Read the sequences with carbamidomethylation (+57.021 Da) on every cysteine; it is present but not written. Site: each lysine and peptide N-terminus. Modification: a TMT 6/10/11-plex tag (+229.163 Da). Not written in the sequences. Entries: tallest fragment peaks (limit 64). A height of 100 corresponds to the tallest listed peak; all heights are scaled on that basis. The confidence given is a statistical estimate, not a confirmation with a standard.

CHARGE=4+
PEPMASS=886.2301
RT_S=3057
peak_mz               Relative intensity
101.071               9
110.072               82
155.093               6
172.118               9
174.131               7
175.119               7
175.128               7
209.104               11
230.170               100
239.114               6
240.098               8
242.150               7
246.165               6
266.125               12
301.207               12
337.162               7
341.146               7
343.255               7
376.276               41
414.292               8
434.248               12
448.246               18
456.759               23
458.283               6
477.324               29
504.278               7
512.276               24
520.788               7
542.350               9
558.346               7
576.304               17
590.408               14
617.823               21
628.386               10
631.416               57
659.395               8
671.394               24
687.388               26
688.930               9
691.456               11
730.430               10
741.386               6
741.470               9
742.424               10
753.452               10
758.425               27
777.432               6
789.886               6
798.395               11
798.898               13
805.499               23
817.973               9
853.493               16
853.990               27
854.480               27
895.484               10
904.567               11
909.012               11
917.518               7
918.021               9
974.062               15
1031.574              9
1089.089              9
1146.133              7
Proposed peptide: ALQEAH[Oxidation]QQTLDDLQAEEDKVNTLTK
Probability correct: 0.50
Annotation: imm(Q) 101.07; imm(H) 110.07; tag ion 230.17; internal LQ 242.15; b1 301.21; y1 376.28; b2 414.29; b6^2 448.25; y2 477.32; b7^2 512.28; b3 542.35; b8^2 576.30; y3 590.41; b9-H2O^2 617.82; y7^2 631.42; b4 671.39; y8^2 688.93; y4 691.46; b5 742.42; y9^2 753.45; b12-NH3^2 789.89; b12^2 798.40; b12^2 M+1 798.90; y5 805.50; y10^2 817.97; y11^2 853.49; y11^2 M+1 853.99; b6 895.48; y6 904.57; y12-NH3^2 909.01; y12^2 917.52; y12^2 M+1 918.02; y13^2 974.06; y14^2 1031.57; y15^2 1089.09

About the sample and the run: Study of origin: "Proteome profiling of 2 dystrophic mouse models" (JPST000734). The sample under study is from Mus musculus. Recorded for this sample: strain: C57BL/6 background; material: tibialis anterior muscle; health: mixed: healthy and Duchenne muscular dystrophy models; time: 16 weeks of age; multiplexed genotypes: wild type, mdx, mdx52 (3 mice each); fraction: IEF fraction 35. Protein cleavage by trypsin. Peptides were fragmented with HCD and the spectra were recorded on Q Exactive.